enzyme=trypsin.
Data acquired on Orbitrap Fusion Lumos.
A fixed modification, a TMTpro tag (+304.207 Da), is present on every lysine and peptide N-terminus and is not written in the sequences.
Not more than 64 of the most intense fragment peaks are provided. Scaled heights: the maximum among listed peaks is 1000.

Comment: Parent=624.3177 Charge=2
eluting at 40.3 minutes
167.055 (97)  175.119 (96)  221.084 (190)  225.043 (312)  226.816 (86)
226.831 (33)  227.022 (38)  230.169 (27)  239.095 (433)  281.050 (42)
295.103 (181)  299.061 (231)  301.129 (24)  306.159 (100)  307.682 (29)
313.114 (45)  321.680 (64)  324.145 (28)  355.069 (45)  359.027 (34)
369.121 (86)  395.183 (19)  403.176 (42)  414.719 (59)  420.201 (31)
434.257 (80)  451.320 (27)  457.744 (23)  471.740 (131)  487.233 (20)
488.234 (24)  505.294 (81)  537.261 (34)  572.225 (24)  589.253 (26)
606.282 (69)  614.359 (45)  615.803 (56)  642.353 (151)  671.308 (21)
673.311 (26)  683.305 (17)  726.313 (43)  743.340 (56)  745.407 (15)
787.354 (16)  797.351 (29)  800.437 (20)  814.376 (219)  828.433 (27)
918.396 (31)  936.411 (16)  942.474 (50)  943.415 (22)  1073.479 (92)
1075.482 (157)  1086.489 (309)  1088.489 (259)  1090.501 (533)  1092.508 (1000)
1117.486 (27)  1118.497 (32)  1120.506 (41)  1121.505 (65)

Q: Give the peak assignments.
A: y(6)+ at 814.376, b(3)+ at 642.353, b(5)++ at 471.740, y(2)+ at 306.159, y(1)+ at 175.119, b(2)+ at 505.294, b(1)+ at 434.257, y(4)+ at 606.282, b(4)++ at 414.719, y(5)+ at 743.340, p-NH3++ at 615.803, b(5)+ at 942.474, a(3)+ at 614.359, y(5)-NH3+ at 726.313, y(3)-NH3+ at 403.176, b(6)++ at 537.261, y(3)+ at 420.201, y(6)-NH3+ at 797.351, b(4)+ at 828.433, y(4)-NH3+ at 589.253, a(4)+ at 800.437, internal AHW at 395.183

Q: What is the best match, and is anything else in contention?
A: Q(+0.98)AHWNMR [0.99]

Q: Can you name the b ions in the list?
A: b1, b2, b3, b4, b5 and b6.

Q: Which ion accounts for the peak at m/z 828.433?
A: m/z 828.433: b(4)+, the first 4 residues (QAHW), charge 1+.

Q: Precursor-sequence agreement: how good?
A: m/z (calc) = 624.3174; error = +0.5 ppm.

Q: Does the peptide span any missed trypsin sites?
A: Count: 0.